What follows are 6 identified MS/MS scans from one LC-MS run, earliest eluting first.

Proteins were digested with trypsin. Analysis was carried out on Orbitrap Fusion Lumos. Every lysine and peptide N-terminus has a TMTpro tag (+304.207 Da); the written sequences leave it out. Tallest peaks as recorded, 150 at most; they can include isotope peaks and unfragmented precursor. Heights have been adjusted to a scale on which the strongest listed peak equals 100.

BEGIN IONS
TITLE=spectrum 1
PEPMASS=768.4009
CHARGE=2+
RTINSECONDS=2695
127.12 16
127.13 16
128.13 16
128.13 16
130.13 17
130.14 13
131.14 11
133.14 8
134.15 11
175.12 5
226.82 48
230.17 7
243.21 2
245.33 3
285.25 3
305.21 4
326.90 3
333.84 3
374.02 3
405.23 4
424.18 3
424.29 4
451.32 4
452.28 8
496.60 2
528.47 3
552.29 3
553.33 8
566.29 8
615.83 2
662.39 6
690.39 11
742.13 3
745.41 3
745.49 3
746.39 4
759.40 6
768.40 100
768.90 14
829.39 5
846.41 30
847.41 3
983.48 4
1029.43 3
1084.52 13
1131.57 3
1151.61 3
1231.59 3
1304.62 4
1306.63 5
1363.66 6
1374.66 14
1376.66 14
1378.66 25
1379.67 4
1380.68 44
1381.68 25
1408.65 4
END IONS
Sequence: FTHPGTGEVMR
Est. probability: 0.99
Lower-ranked matches: none close
Measured neutral mass: 1534.787 Da
Identified fragments: 768.40: p^2, 846.41: y8, 130.13: reporter ion, 128.13: reporter ion, 127.12: reporter ion, 127.13: reporter ion, 128.13: reporter ion, 768.90: p^2 iso1, 130.14: reporter ion, 1084.52: y10, 134.15: reporter ion, 131.14: reporter ion, 690.39: b3, 452.28: b1, 133.14: reporter ion, 553.33: b2, 566.29: b8^2, 662.39: a3, 759.40: p-H2O^2, 175.12: y1, 829.39: y8-NH3, 983.48: y9, 305.21: cleaved tag, 405.23: y3, 424.29: a1, 847.41: y8 iso1, 1131.57: b8, 615.83: b9^2

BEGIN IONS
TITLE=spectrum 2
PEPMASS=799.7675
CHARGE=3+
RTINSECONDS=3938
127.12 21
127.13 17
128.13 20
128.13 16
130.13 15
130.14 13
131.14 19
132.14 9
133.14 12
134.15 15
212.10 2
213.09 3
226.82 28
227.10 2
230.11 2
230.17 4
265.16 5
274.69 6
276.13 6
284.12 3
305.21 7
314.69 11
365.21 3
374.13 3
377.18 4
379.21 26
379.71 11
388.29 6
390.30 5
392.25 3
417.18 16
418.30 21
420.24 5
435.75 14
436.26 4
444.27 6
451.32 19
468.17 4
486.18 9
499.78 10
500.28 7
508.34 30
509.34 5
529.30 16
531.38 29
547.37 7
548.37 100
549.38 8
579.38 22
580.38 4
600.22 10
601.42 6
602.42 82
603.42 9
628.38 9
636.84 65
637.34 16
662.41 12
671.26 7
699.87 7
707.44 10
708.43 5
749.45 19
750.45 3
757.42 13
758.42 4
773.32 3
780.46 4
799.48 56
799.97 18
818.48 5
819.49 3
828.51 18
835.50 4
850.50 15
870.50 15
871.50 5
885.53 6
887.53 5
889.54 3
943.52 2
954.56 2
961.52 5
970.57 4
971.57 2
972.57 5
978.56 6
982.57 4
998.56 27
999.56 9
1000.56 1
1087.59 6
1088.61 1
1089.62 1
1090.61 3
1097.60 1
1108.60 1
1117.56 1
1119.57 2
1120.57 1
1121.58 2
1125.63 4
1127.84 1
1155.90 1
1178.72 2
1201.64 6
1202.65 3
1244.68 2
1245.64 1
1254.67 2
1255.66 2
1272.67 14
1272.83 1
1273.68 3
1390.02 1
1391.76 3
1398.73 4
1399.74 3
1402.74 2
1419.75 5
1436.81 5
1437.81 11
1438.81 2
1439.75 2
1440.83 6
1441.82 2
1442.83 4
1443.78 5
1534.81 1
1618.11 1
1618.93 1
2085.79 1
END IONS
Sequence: IIAPEGSDNAFQTSNPK
Est. probability: 0.99
Lower-ranked matches: none close
Measured neutral mass: 2396.281 Da
Identified fragments: 548.37: y2, 602.42: b3, 531.38: b2, 418.30: b1, 127.12: reporter ion, 128.13: reporter ion, 749.45: y4, 131.14: reporter ion, 451.32: y1, 828.51: b5, 127.13: reporter ion, 128.13: reporter ion, 850.50: y5, 134.15: reporter ion, 130.13: reporter ion, 1272.67: b10, 130.14: reporter ion, 662.41: y3, 133.14: reporter ion, 600.22: PEGSDN internal, 603.42: b3 iso1, 132.14: reporter ion, 486.18: PEGSD internal, 549.38: y2 iso1, 305.21: cleaved tag, 885.53: b6, 1201.64: b9, 274.69: y2^2, 276.13: FQ internal, 978.56: y6, 1087.59: b8, 1419.75: b11, 390.30: a1, 961.52: y6-NH3, 972.57: b7, 377.18: FQT internal, 1273.68: b10 iso1, 374.13: GSDN internal, 284.12: PEG internal, 750.45: y4 iso1, 1202.65: b9 iso1, 954.56: b7-H2O, 227.10: PE internal, 212.10: NP internal, 230.11: QT internal, 1244.68: a10, 1255.66: b10-H2O iso1, 1254.67: b10-H2O, 1108.60: y7-NH3

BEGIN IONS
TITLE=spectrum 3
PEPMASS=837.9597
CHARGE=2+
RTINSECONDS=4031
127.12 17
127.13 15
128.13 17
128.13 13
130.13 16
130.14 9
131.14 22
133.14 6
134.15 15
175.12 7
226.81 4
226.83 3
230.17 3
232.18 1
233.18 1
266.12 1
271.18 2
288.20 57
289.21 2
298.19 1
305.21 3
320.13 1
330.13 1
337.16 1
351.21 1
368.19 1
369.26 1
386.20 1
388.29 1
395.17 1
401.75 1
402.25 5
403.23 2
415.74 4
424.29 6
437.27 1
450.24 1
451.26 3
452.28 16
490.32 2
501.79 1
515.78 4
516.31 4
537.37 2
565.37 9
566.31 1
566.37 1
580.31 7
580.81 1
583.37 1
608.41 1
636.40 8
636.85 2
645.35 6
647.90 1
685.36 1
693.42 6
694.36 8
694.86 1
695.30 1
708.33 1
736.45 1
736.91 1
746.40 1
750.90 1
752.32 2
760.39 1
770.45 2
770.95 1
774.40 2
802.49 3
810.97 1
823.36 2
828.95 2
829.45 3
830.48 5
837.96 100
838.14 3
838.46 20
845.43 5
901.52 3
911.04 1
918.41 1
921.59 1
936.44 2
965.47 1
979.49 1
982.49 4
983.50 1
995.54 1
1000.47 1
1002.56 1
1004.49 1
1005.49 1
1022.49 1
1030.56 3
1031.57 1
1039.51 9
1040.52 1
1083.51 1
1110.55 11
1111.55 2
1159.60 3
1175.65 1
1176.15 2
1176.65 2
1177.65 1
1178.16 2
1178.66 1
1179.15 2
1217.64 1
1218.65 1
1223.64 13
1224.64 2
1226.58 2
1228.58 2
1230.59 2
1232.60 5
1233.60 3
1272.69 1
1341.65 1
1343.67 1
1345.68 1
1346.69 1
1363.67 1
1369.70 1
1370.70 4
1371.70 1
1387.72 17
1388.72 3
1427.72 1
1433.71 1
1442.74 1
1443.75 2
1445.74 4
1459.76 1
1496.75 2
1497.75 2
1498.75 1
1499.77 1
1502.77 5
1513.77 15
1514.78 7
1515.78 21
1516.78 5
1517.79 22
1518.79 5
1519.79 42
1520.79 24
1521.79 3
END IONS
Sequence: FLAGHAEELDLR
Est. probability: 0.99
Lower-ranked matches: none close
Measured neutral mass: 1673.905 Da
Identified fragments: 837.96: p^2, 288.20: y2, 131.14: reporter ion, 838.46: p^2 iso1, 128.13: reporter ion, 1387.72: b10, 127.12: reporter ion, 452.28: b1, 130.13: reporter ion, 134.15: reporter ion, 127.13: reporter ion, 128.13: reporter ion, 1223.64: y11, 1110.55: y10, 565.37: b2, 130.14: reporter ion, 1039.51: y9, 636.40: b3, 694.36: b10^2, 580.31: b8^2, 175.12: y1, 424.29: a1, 133.14: reporter ion, 693.42: b4, 645.35: y5, 830.48: b5, 845.43: y7, 516.31: y4, 515.78: b7^2, 982.49: y8, 1030.56: b7, 305.21: cleaved tag, 901.52: b6, 451.26: b6^2, 802.49: a5, 1159.60: b8, 1388.72: b10 iso1, 829.45: p-NH3^2, 537.37: a2, 271.18: y2-NH3, 403.23: y3, 828.95: p-H2O^2, 774.40: y6, 1224.64: y11 iso1, 289.21: y2 iso1, 636.85: b9^2, 1111.55: y10 iso1, 685.36: b10-H2O^2, 1272.69: b9, 1040.52: y9 iso1, 694.86: b10^2 iso1, 608.41: a3, 580.81: b8^2 iso1, 386.20: y3-NH3, 1369.70: b10-H2O, 266.12: AGH internal, 750.90: b11^2, 1002.56: a7, 566.37: b2 iso1, 965.47: y8-NH3, 337.16: AGHA internal, 395.17: GHAE internal, 1031.57: b7 iso1, 1022.49: y9-NH3, 330.13: AEE internal, 983.50: y8 iso1
Probably mixed in: KIEVSETGSVLSVGDGVAR (3+), giving 402.25: y4, 760.39: y8, 1217.64: y13, 1346.69: y14, 1433.71: y15

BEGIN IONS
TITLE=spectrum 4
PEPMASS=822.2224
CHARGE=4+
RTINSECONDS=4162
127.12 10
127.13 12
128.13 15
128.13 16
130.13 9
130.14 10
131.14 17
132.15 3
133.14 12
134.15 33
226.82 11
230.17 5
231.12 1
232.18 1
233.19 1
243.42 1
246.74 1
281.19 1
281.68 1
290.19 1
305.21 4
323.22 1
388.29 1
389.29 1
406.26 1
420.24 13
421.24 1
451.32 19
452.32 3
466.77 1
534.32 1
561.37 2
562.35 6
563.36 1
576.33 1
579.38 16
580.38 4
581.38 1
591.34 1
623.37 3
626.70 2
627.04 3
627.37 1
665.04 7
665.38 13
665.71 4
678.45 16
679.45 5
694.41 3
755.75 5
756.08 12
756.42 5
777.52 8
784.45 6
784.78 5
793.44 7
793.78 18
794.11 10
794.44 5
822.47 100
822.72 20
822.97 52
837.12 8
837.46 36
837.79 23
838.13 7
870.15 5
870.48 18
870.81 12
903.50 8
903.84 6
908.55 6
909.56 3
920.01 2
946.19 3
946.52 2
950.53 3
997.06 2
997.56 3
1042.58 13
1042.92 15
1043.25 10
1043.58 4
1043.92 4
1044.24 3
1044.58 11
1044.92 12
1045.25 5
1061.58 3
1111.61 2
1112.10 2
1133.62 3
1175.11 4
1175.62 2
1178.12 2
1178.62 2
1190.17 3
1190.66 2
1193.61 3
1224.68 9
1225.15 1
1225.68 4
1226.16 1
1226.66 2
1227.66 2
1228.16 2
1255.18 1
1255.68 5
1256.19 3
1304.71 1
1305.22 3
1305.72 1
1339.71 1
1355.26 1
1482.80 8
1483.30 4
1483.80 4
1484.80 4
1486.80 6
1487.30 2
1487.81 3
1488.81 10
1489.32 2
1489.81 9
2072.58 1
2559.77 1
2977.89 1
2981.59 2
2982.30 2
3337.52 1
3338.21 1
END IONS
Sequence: TQGVELEIRKDDGNTIMVVQK
Est. probability: 0.99
Lower-ranked matches: none close
Measured neutral mass: 3284.860 Da
Identified fragments: 134.15: reporter ion, 451.32: y1, 793.78: b16^3 iso1, 131.14: reporter ion, 579.38: y2, 678.45: y3, 128.13: reporter ion, 128.13: reporter ion, 665.38: b12^3 iso1, 756.08: b15^3 iso1, 133.14: reporter ion, 127.13: reporter ion, 130.14: reporter ion, 127.12: reporter ion, 794.11: b16^3 iso2, 130.13: reporter ion, 837.12: b17^3, 777.52: y4, 793.44: b16^3, 665.04: b12^3, 908.55: y5, 562.35: y2-NH3, 755.75: b15^3, 794.44: b16^3 iso3, 756.42: b15^3 iso2, 870.15: b18^3, 679.45: y3 iso1, 665.71: b12^3 iso2, 580.38: y2 iso1, 305.21: cleaved tag, 909.56: y5 iso1, 452.32: y1 iso1, 997.56: b12^2 iso1, 627.04: b11^3 iso1, 132.15: reporter ion, 1061.58: b7, 1305.22: b18^2 iso1, 997.06: b12^2, 561.37: y2-H2O, 626.70: b11^3, 1305.72: b18^2 iso2, 563.36: y2-NH3 iso1, 627.37: b11^3 iso2, 406.26: b1, 1255.18: b17^2, 1304.71: b18^2, 534.32: b2, 591.34: b3, 581.38: y2 iso2, 281.68: y2-NH3^2, 290.19: y2^2

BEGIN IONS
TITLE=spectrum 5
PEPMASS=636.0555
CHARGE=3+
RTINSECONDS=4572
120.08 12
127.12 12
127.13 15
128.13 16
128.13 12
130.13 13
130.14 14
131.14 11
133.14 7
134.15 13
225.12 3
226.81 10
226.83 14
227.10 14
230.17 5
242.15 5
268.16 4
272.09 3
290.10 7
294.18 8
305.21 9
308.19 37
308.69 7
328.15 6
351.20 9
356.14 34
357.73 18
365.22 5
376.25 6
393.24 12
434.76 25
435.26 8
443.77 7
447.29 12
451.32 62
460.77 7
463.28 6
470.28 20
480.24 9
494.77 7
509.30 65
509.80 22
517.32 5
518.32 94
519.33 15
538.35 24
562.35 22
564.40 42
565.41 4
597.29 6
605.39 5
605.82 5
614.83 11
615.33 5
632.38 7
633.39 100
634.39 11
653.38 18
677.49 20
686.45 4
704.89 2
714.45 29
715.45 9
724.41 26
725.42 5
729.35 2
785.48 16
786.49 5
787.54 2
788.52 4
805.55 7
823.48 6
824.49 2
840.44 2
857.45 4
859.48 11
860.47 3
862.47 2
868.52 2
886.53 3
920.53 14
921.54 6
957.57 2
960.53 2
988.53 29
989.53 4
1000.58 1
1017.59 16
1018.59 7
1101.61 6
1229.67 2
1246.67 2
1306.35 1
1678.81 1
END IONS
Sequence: GTVAPEELQLIK
Est. probability: 0.99
Lower-ranked matches: none close
Measured neutral mass: 1905.145 Da
Identified fragments: 633.39: b4, 451.32: y1, 564.40: y2, 356.14: PEE internal, 988.53: b7, 562.35: b3, 677.49: y3, 128.13: reporter ion, 127.13: reporter ion, 130.14: reporter ion, 130.13: reporter ion, 134.15: reporter ion, 127.12: reporter ion, 128.13: reporter ion, 859.48: b6, 634.39: b4 iso1, 131.14: reporter ion, 305.21: cleaved tag, 805.55: y4, 133.14: reporter ion, 1101.61: b8, 463.28: b2, 597.29: PEELQ internal, 605.39: a4, 268.16: VAP internal, 788.52: y4-NH3, 989.53: b7 iso1, 565.41: y2 iso1, 960.53: a7, 787.54: y4-H2O, 1229.67: b9

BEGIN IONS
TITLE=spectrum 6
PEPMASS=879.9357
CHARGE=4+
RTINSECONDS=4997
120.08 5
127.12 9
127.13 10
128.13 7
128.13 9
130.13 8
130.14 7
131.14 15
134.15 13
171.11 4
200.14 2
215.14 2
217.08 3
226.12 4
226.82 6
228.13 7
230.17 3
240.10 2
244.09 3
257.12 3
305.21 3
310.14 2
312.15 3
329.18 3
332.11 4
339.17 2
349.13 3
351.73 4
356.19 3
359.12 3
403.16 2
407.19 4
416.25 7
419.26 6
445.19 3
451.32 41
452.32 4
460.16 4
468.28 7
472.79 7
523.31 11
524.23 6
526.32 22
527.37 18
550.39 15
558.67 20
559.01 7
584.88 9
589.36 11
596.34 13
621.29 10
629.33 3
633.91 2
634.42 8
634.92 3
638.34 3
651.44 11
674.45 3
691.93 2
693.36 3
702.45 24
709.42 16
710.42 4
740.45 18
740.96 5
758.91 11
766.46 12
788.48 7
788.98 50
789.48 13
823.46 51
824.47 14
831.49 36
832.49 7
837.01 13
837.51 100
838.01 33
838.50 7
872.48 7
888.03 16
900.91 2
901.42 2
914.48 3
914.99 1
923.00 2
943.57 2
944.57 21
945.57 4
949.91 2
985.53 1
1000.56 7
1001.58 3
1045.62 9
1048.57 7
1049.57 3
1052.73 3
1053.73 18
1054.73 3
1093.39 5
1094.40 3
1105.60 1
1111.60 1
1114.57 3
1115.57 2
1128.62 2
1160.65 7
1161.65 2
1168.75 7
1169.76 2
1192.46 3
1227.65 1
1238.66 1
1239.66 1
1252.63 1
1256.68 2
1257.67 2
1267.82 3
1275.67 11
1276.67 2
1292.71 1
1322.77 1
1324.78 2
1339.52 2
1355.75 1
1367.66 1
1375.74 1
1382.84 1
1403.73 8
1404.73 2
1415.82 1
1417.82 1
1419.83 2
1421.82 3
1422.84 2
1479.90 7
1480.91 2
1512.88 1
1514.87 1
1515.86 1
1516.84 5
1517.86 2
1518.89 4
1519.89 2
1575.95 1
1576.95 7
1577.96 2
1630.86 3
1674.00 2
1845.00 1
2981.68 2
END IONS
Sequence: YQLNPQGM[Oxidation]DTSNMDVFVQQYADTVK
Est. probability: 0.90
Lower-ranked matches: YQLNPQGMDTSNM[Oxidation]DVFVQQYADTVK - 0.05
Measured neutral mass: 3515.714 Da
Identified fragments (first sequence): 837.51: y5, 823.46: b4, 451.32: y1, 709.42: b3, 550.39: y2, 131.14: reporter ion, 824.47: b4 iso1, 596.34: b2, 134.15: reporter ion, 766.46: y4, 651.44: y3, 127.13: reporter ion, 128.13: reporter ion, 127.12: reporter ion, 130.13: reporter ion, 634.42: y3-NH3, 838.50: y5 iso1, 130.14: reporter ion, 1048.57: b6, 468.28: b1, 1000.56: y6, 128.13: reporter ion, 419.26: y5^2, 120.08: imm. F, 452.32: y1 iso1, 710.42: b3 iso1, 356.19: QLN internal, 305.21: cleaved tag, 1049.57: b6 iso1, 1128.62: y7, 1256.68: y8, 1239.66: y8-NH3, 1252.63: b8, 1105.60: b7, 1111.60: y7-NH3, 1355.75: y9, 1367.66: b9, 1238.66: y8-H2O
Probably mixed in: NLGIELTDDQLNITPPPDVNGLKK (4+), giving 589.36: b3, 702.45: b4, 831.49: b5, 944.57: b6, 1045.62: b7, 1053.73: y4, 1160.65: b8, 1275.67: b9, 1403.73: b10, 1630.86: b12, 1845.00: b14